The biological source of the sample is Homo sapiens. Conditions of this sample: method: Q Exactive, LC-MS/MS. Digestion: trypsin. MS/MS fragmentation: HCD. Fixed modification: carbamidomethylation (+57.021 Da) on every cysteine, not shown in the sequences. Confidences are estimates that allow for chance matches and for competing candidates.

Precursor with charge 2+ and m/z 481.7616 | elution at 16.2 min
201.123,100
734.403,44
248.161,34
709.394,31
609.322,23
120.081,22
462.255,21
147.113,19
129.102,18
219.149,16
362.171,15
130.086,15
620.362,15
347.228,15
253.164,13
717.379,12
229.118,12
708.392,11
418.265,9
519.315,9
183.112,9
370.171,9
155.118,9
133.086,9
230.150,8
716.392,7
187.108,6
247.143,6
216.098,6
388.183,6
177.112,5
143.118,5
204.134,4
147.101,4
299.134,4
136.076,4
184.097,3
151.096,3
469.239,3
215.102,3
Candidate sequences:
* N(deam)LNTTAVTK 99%
Modified residues: deamidation on N1; Formula: C40H71N11O16; Protein match: Cytochrome P450 2C8 (CYP2C8, P10632); Order not fixed by the main ion series: N1-L2
Ion assignments:
201.123,100 <a2>
734.403,44 <y7>
248.161,34 <y2>
709.394,31 <?>
609.322,23 <?>
120.081,22 <?>
462.255,21 <?>
147.113,19 <y1>
129.102,18 <y1-H2O>
219.149,16 <?>
362.171,15 <?>
130.086,15 <y1-NH3>
620.362,15 <y6>
347.228,15 <y3>
253.164,13 <?>
717.379,12 <y7-NH3>
229.118,12 <b2>
708.392,11 <?>
418.265,9 <y4>
519.315,9 <y5>
183.112,9 <?>
370.171,9 <?>
155.118,9 <?>
133.086,9 <?>
230.150,8 <y2-H2O>
716.392,7 <y7-H2O>
187.108,6 <?>
247.143,6 <?>
216.098,6 <int. NT>
388.183,6 <int. NTTA>
177.112,5 <?>
143.118,5 <?>
204.134,4 <?>
147.101,4 <?>
299.134,4 <?>
136.076,4 <?>
184.097,3 <?>
151.096,3 <?>
469.239,3 <?>
215.102,3 <?>